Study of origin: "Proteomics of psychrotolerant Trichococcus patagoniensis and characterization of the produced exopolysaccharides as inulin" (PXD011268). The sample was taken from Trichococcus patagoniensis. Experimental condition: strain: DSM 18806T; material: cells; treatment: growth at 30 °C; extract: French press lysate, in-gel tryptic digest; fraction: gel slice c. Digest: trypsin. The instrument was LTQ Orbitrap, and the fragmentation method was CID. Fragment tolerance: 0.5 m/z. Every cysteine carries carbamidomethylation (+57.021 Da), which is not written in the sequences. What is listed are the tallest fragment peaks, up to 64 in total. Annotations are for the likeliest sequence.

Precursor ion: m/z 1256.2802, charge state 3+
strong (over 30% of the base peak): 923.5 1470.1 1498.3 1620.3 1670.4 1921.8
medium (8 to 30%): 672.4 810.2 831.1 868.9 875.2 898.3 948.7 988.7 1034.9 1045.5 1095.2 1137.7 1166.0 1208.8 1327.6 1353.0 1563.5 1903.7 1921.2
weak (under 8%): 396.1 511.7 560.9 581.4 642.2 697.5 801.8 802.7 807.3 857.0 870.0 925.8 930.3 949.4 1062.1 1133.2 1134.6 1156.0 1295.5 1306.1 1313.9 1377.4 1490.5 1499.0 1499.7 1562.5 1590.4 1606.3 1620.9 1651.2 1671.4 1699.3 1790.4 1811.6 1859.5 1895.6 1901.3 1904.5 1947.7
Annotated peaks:
948.7  y8
875.2  y15²⁺
923.5  y16²⁺ +P
697.5  y18³⁺ +LM
1295.5  y22²⁺
1353.0  y23²⁺ +D
1470.1  y25²⁺ +SF
1498.3  y26²⁺ +G
1563.5  y27²⁺ +E
1620.3  y28²⁺ +D
1670.4  y29²⁺ +V
642.2  b6
1921.8  b17
898.3  b9-NH3
1327.6  b24-H2O²⁺
1045.5  y18²⁺ or b10-NH3
Matches:
- ISNIVDEGSFDEWNALMPEENPLAFPGYENKLK (almost certain)
Mods: none
Monoisotopic mass: 3765.7872 Da
Error: +8.4 ppm
Explained intensity: 55%
Cleavages seen: 11 of 32
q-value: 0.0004
Protein: Acetyl-coenzyme A carboxylase carboxyl transferase subunit beta (accD, A0A2T5IKG7)
Organism: Trichococcus patagoniensis
Observed mass: 3765.819 Da
Order not shown by the fragments: I1-I4, S9-F10, E12-A15, L16-M17, E19-F25, P26-K33